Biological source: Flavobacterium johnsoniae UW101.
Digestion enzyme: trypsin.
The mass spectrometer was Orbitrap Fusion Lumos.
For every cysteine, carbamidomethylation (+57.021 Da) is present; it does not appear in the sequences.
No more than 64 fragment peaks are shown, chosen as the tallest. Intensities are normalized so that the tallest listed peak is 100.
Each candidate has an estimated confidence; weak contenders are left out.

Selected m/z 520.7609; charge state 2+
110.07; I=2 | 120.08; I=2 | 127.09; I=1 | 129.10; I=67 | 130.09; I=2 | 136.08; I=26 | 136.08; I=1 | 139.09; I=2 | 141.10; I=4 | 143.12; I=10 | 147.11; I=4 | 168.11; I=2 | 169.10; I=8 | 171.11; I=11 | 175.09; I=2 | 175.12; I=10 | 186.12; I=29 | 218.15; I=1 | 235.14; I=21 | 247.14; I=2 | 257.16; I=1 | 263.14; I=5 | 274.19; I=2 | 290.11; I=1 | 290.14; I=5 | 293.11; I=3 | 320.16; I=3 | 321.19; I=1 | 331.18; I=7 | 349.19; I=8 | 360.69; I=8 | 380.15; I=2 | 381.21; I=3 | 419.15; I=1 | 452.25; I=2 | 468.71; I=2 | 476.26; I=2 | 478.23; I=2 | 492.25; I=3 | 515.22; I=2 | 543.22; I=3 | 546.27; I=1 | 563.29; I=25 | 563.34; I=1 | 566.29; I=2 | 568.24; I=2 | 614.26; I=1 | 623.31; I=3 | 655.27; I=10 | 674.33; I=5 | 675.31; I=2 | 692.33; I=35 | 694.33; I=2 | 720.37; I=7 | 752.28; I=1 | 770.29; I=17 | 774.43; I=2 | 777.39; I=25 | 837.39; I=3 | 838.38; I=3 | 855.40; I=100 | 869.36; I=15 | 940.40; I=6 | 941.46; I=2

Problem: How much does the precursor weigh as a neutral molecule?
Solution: 1039.507 Da, where the mass equals 2 times (m/z − 1.00728).

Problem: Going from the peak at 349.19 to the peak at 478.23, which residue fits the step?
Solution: The spacing comes out at 129.04. That corresponds to glutamate (E), residue mass 129.04.

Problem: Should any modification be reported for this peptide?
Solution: Yes, it is modified: oxidation on W6.

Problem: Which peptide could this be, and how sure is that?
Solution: GKYESW(ox)VR
Conf.: 90%

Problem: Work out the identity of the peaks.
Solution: 136.08 is immonium Y | 168.11 is b2-H2O | 169.10 is b2-NH3 | 175.12 is y1 | 186.12 is b2 | 257.16 is y2-NH3 | 274.19 is y2 | 290.11 is int(SW(ox)) | 293.11 is int(YE) | 321.19 is a3 | 331.18 is b3-H2O | 349.19 is b3 | 419.15 is int(ESW(ox)) | 476.26 is y3 | 478.23 is b4 | 492.25 is y7 2+ | 546.27 is y4-NH3 | 563.29 is y4 | 674.33 is y5-H2O | 675.31 is y5-NH3 | 692.33 is y5 | 837.39 is y6-H2O | 838.38 is y6-NH3 | 855.40 is y6

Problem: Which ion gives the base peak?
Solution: The signal at m/z 855.40 corresponds to y6, namely the last 6 residues (YESWVR), charge 1+.